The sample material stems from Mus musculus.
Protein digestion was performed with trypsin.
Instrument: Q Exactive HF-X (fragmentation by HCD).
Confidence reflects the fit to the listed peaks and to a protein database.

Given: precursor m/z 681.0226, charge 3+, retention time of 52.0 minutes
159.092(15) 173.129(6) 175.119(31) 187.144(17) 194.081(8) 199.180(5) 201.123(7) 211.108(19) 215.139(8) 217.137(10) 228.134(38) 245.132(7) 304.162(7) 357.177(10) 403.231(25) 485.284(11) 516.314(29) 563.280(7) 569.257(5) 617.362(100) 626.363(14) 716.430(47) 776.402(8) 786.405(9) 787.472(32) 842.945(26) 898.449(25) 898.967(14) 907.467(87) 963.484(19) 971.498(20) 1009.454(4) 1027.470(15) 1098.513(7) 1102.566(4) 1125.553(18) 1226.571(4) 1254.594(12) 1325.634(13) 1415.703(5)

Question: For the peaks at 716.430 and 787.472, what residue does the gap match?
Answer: For a gap of 71.042, the match is alanine (A), with residue mass 71.037.

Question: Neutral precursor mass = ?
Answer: The m/z less the proton mass (1.00728), all multiplied by 3, is 2040.046 Da.

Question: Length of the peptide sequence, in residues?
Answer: The peptide is 18 residues long.

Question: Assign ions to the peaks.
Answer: 175.119 y1; 304.162 y2; 403.231 y3; 516.314 y4; 617.362 y5; 716.430 y6; 787.472 y7; 1102.566 y10; 1415.703 y13; 786.405 y14^2; 842.945 y15^2; 907.467 y16^2; 971.498 y17^2; 228.134 b2; 357.177 b3; 626.363 b5; 1125.553 b10; 563.280 b10^2; 1254.594 b11; 1325.634 b12; 211.108 b2-NH3; 173.129 VT-CO internal; 187.144 TL-CO internal; 201.123 VT internal; 215.139 TL internal

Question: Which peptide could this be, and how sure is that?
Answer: VQELRPESGEEAVTLVER (99%)